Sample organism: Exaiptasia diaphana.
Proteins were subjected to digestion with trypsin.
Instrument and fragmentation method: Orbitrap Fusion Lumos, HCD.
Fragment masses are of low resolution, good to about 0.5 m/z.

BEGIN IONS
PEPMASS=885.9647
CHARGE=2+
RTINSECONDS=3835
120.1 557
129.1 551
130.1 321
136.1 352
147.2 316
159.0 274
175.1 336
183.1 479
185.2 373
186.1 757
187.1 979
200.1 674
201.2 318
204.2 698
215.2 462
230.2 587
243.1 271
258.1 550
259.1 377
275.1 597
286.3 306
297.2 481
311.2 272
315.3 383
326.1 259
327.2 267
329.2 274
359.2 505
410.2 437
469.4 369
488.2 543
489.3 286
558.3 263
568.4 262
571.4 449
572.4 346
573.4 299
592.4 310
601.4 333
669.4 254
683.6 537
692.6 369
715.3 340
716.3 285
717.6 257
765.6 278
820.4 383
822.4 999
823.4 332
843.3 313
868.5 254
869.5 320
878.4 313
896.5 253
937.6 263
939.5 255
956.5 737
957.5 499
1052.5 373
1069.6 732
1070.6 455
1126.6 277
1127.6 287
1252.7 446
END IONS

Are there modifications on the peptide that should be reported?
No modification to report.

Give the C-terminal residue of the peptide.
Glycine [G].

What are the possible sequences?
1) NDEELNKLLGGVTIAQG, 99%

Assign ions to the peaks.
186.1	y(2)-H2O
956.5	b(8)
1069.6	b(9)
204.2	y(2)
275.1	y(3)
230.2	b(2)
488.2	b(4)
359.2	b(3)
957.5	b(8) iso1
1070.6	b(9) iso1
715.3	b(6)
601.4	b(5)
843.3	b(7)
489.3	y(5)
1126.6	b(10)
939.5	b(8)-NH3

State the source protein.
Histone H2A (A0A913WU12), residues 89 to 105 (not unique: other genes encoding it, 6).

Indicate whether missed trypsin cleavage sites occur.
Cleavage did not occur after K7; the total is 1.

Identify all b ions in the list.
b2, b3, b4, b5, b6, b7, b8, b9 and b10.